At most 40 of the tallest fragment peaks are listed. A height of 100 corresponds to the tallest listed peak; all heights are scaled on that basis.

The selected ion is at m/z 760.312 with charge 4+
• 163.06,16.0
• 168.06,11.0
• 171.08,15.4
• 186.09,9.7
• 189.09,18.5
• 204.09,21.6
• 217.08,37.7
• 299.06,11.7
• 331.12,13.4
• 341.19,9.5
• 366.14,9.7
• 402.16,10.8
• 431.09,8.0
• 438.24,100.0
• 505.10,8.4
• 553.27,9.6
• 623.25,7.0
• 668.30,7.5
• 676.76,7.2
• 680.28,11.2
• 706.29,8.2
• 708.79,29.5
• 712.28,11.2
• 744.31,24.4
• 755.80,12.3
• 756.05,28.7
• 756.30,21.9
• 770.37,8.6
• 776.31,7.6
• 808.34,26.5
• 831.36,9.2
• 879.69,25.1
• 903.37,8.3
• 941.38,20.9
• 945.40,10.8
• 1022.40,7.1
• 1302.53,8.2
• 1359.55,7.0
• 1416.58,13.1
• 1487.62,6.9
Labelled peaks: 341.19 -> y2; 438.24 -> y3; 553.27 -> y4; 668.30 -> y5; 831.36 -> y6; 945.40 -> y7; 623.25 -> y11²⁺; 1302.53 -> y12; 1359.55 -> y13; 680.28 -> y13²⁺; 1416.58 -> y14; 708.79 -> y14²⁺; 1487.62 -> y15; 744.31 -> y15²⁺; 808.34 -> y17²⁺; 879.69 -> y31³⁺; 903.37 -> y32³⁺; 941.38 -> y33³⁺; 706.29 -> y33⁴⁺; 217.08 -> b2; 331.12 -> b3; 402.16 -> b4; 676.76 -> b17²⁺; 712.28 -> b18²⁺; 776.31 -> b20²⁺; 189.09 -> a2; 755.80 -> p-H2O⁴⁺; 756.05 -> p-NH3⁴⁺; 186.09 -> int. NA; 756.30 -> p-NH3⁴⁺+i
Potential peptides:
1) TDNAGDQHGGGGGGGGGAGAAGGGGGGENYDDPH[+57.0215]K - 35%

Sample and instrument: Digestion of the proteins employed trypsin. Method used for fragmentation: HCD.